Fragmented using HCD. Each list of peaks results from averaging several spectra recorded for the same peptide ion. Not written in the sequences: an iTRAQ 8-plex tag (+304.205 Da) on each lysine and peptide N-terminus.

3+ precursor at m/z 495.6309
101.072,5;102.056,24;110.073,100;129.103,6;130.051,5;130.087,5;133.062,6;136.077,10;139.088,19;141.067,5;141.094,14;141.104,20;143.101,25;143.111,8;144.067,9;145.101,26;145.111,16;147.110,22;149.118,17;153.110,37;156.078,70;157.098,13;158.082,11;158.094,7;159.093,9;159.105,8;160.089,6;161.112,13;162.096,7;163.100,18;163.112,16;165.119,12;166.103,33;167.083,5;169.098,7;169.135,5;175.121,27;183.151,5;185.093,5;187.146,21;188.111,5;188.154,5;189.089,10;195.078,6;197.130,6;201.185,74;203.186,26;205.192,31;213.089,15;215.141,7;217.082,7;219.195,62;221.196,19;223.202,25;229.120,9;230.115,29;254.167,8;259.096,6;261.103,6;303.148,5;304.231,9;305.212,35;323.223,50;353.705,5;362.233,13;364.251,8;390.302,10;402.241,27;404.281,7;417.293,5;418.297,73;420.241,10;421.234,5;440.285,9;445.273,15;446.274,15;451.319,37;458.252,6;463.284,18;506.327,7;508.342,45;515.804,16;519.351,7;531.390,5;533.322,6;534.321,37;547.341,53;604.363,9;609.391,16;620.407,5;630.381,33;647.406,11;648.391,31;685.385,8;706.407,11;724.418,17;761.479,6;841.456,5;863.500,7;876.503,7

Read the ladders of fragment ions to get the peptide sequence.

A neutral mass of 1483.871 Da follows from the precursor at m/z 495.6309 with charge 3+.

The y series is read from the C-terminus and starts from water plus a proton (19.018):
y1 451.319: +432.301 = K(+304.21)
y2 508.342: +57.023 = G
y3 609.391: +101.049 = T
y4 724.418: +115.027 = D
Step from the last y ion to MH+: 760.46 = a stretch that the mass alone does not identify

b ladder, read from the N-terminal end, beginning with a proton (1.007):
b1 418.297: +417.290 = L/I with the terminal +304.21
b2 547.341: +129.044 = E
b3 648.391: +101.050 = T
b4 761.479: +113.088 = L/I
b5 876.503: +115.024 = D
Interval from the last b ion to the full peptide (MH+ less H2O): 590.36 = a stretch that the mass alone does not identify

The peptide LETLDTGK is the match, with a theoretical mass of 1483.871 Da. The mass differences alone cannot distinguish L from I.

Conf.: high, 99%
Peak labels: 451.319 -> y1; 508.342 -> y2; 609.391 -> y3; 724.418 -> y4; 418.297 -> b1; 547.341 -> b2; 648.391 -> b3; 761.479 -> b4; 876.503 -> b5; 706.407 -> y4-H2O; 353.705 -> y4-H2O^2+; 630.381 -> b3-H2O; 390.302 -> a1; 519.351 -> a2; 102.056 -> imm. E; 305.212 -> tag ion